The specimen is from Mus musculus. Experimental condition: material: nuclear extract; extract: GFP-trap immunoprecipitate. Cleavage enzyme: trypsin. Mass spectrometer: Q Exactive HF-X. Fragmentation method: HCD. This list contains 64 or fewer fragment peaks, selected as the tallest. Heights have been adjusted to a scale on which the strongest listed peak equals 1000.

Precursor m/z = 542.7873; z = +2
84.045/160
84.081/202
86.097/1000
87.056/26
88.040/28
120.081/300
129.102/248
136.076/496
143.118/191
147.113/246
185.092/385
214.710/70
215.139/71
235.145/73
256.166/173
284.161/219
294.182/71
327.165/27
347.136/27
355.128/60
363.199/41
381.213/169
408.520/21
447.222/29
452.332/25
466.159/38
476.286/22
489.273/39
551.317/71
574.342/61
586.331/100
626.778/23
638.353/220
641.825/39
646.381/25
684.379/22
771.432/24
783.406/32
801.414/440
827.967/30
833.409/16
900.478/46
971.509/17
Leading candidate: [Acetyl]-AAVYSGISFK, high
Precursor mass error: -0.0 ppm
Cleavages seen: 8 of 9
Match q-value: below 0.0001
Protein match: URB2 ribosome biogenesis 2 homolog (S. cerevisiae) (Urb2, E9Q7L1)
Protein positions: 2-11
Taxon: Mus musculus
Observed mass: 1083.560 Da
Ions assigned:
| m/z | ion |
|---|---|
| 86.097 | imm(L/I) |
| 136.076 | imm(Y) |
| 801.414 | y7+ |
| 185.092 | b2+ |
| 120.081 | imm(F) |
| 129.102 | y1-H2O+ |
| 147.113 | y1+ |
| 638.353 | y6+ |
| 284.161 | b3+ |
| 84.081 | imm(K-NH3) |
| 256.166 | a3+ |
| 381.213 | y3+ |
| 551.317 | y5+ |
| 294.182 | y2+ |
| 900.478 | y8+ |
| 363.199 | y3-H2O+ |
| 783.406 | y7-H2O+ |
| 447.222 | b4+ |
| 476.286 | y4-H2O+ |
| 971.509 | y9+ |